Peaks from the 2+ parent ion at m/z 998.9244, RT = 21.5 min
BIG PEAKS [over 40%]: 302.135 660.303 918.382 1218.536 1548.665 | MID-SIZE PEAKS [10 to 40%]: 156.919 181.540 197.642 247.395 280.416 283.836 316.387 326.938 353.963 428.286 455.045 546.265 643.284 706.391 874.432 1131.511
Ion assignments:
546.265,y6
660.303,y7
918.382,y9
1131.511,y11
1218.536,y12
1548.665,y15
302.135,b3
643.284,y7-NH3
Peptide call: SDVFSDQSNVEENGNGNGK
Match confidence: high
Competing matches: nothing close
PTMs: none
Formula: C79H121N25O36
Precursor mass error: -3.2 ppm
Share of listed intensity explained: 63%
Bond coverage: 7 of 18
Measured neutral mass: 1995.834 Da
Residues whose order the peaks leave open: S1-V3, S5-Q7, N9-V10, G14-K19

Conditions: Source species: Arabidopsis thaliana. Protease: trypsin.